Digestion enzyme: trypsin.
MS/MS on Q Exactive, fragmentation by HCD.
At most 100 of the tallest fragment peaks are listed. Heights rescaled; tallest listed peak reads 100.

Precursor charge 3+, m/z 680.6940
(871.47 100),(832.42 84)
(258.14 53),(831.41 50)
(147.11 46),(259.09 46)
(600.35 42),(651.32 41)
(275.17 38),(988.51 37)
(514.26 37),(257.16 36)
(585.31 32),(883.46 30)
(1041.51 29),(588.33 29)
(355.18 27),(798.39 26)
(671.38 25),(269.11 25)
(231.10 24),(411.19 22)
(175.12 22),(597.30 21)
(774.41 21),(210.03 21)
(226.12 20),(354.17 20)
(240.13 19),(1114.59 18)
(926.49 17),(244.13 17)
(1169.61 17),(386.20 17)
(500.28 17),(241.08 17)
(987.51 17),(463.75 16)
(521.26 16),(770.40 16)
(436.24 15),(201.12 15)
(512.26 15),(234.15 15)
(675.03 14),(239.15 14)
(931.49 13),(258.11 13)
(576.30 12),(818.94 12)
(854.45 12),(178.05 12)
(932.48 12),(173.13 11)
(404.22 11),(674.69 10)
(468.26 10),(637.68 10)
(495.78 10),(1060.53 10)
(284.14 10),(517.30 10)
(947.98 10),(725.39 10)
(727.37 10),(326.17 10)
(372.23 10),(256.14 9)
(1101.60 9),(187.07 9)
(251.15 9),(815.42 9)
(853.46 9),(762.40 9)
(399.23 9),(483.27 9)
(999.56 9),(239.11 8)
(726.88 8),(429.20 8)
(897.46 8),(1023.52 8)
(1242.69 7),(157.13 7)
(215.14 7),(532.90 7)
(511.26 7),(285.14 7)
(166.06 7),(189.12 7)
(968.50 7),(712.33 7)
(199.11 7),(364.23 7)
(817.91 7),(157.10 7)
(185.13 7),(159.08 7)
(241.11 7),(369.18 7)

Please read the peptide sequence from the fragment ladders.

The uncharged mass of the precursor at m/z 680.6940 (3+) is 2039.060 Da.

In the y series, reading runs from the C-terminus and begins at water plus a proton (19.018):
y1 147.11: +128.09 = K
y2 275.17: +128.06 = Q
y3 404.22: +129.05 = E
y4 517.30: +113.08 = L/I
y5 588.33: +71.03 = A
y6 774.41: +186.08 = W
y7 871.47: +97.06 = P
y8 999.56: +128.09 = K
y9 1114.59: +115.03 = D
y10 1242.69: +128.10 = K
Going from the last y ion to the whole peptide (MH+): 797.38 = unidentified residues

From the N-terminus, the b series, with one proton (1.007) as its origin:
b? 399.23: +398.22 = unidentified residues
b? 514.26: +115.03 = D
b? 651.32: +137.06 = H
b? 798.39: +147.07 = F
b? 926.49: +128.10 = K
b? 1041.51: +115.02 = D
b? 1169.61: +128.10 = K

Partial sequence: [398.22]DHFKDKPWALEQK. Mass does not tell L from I, so L stands for either.

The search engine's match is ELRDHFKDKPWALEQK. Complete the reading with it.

398.22: ELR, 398.228 by calculation
Peptide mass: 2039.059 Da (calculated).

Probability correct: 98%
Explained peaks:
147.11 → y(1)
275.17 → y(2)
404.22 → y(3)
517.30 → y(4)
588.33 → y(5)
774.41 → y(6)
871.47 → y(7)
436.24 → y(7)^2
999.56 → y(8)
500.28 → y(8)^2
1114.59 → y(9)
1242.69 → y(10)
637.68 → y(15)^3
399.23 → b(3)
514.26 → b(4)
651.32 → b(5)
326.17 → b(5)^2
798.39 → b(6)
926.49 → b(7)
463.75 → b(7)^2
1041.51 → b(8)
521.26 → b(8)^2
1169.61 → b(9)
585.31 → b(9)^2
726.88 → b(11)^2
762.40 → b(12)^2
818.94 → b(13)^2
883.46 → b(14)^2
257.16 → y(2)-H2O
258.14 → y(2)-NH3
386.20 → y(3)-H2O
853.46 → y(7)-H2O
854.45 → y(7)-NH3
512.26 → b(8)-H2O^2
576.30 → b(9)-H2O^2
215.14 → a(2)
770.40 → a(6)
674.69 → parent-H2O^3
675.03 → parent-NH3^3
157.13 → int AL-CO
185.13 → int AL
244.13 → int KD
256.14 → int PW-CO
258.11 → int EQ
284.14 → int PW
285.14 → int HF
355.18 → int PWA
372.23 → int KDK
468.26 → int PWAL
483.27 → int KPWA
597.30 → int PWALE